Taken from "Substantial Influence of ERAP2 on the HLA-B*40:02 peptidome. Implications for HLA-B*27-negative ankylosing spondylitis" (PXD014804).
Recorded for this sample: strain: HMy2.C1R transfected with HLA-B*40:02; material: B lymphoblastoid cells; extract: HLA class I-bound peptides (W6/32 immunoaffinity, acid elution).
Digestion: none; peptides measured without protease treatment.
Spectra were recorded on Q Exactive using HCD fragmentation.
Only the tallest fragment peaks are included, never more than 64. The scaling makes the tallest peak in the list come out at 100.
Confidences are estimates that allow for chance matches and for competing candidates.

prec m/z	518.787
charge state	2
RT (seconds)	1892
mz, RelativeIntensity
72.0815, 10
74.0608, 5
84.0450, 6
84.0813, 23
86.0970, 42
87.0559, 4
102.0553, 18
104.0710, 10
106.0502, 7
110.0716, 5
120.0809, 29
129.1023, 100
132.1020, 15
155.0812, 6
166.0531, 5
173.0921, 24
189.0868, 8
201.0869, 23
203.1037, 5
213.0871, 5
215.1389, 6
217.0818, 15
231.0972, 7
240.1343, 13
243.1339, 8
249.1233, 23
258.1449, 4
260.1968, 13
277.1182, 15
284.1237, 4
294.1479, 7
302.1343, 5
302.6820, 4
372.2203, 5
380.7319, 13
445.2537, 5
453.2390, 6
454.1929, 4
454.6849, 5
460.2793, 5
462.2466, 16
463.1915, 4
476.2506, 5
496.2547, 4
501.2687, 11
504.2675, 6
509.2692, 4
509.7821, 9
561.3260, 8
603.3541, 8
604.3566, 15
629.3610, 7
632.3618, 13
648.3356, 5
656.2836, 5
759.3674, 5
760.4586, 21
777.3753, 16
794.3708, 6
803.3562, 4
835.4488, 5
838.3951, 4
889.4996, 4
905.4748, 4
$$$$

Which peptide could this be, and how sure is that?
1. FEKATAEKI 0.99

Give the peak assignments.
T immonium (74.0608) | E-H2O immonium (84.0450) | K-NH3 immonium (84.0813) | L/I immonium (86.0970) | E immonium (102.0553) | F immonium (120.0809) | y1 (132.1020) | a2 (249.1233) | y2 (260.1968) | b2 (277.1182) | internal TAE-H2O (284.1237) | internal TAE (302.1343) | y7²⁺ (380.7319) | y8²⁺ (445.2537) | b8²⁺ (453.2390) | y4 (460.2793) | b4 (476.2506) | prec-H2O²⁺ (509.7821) | y5 (561.3260) | y6 (632.3618) | b6 (648.3356) | b7-H2O (759.3674) | y7 (760.4586) | b7 (777.3753) | y8 (889.4996) | b8 (905.4748)